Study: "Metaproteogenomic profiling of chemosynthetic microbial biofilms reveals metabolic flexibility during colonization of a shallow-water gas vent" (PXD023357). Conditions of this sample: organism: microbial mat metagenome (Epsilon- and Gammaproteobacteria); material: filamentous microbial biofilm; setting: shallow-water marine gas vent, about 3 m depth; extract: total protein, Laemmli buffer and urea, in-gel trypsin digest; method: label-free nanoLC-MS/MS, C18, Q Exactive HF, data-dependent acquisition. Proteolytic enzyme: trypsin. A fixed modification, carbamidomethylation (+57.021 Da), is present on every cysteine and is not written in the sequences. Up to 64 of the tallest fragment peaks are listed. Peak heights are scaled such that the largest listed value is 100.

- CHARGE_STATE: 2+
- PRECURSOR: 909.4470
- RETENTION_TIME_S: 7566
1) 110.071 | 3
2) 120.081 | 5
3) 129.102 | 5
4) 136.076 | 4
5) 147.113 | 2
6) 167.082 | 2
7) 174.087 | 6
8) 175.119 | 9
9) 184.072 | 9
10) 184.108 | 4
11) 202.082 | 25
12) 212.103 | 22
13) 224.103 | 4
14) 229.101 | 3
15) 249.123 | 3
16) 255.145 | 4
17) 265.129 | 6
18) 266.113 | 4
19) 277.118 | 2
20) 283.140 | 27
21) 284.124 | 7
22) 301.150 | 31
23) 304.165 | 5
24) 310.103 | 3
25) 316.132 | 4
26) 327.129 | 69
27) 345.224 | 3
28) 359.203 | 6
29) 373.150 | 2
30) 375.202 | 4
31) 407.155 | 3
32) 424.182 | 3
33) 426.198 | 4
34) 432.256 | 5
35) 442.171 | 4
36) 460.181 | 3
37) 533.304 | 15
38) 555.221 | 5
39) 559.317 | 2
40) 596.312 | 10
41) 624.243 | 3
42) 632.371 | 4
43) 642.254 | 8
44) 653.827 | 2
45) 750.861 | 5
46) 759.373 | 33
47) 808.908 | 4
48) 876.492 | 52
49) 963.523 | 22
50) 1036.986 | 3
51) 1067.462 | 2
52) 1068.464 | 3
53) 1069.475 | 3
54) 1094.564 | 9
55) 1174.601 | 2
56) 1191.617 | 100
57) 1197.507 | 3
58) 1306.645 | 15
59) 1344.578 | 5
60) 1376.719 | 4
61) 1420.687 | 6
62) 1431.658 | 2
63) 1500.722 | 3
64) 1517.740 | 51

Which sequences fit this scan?
NSVPNDPMSPFVTSGIR (0.99)

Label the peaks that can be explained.
imm F 120.081, a2 174.087, y1 175.119, b2-H2O 184.072, int PN-CO 184.108, b2 202.082, int PN 212.103, int PM 229.101, b3-H2O 283.140, b3-NH3 284.124, b3 301.150, int PMS 316.132, int PND 327.129, y3 345.224, int PNDP 424.182, int VPND 426.198, y4 432.256, y5 533.304, int PNDPM 555.221, y11++ 596.312, y6 632.371, int PNDPMS 642.254, y12++ 653.827, y14-NH3++ 750.861, y14++ 759.373, y15++ 808.908, y8 876.492, y9 963.523, y10 1094.564, y11-NH3 1174.601, y11 1191.617, y12 1306.645, y13 1420.687, y14-NH3 1500.722, y14 1517.740

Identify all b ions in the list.
b2 and b3.

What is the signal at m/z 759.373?
mz=759.373; ion=y14++; description=the last 14 residues (PNDPMSPFVTSGIR), charge 2+

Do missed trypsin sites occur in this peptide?
No missed cleavages.

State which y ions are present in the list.
y1, y3, y4, y5, y6, y8, y9, y10, y11, y12, y13, y14 and y15.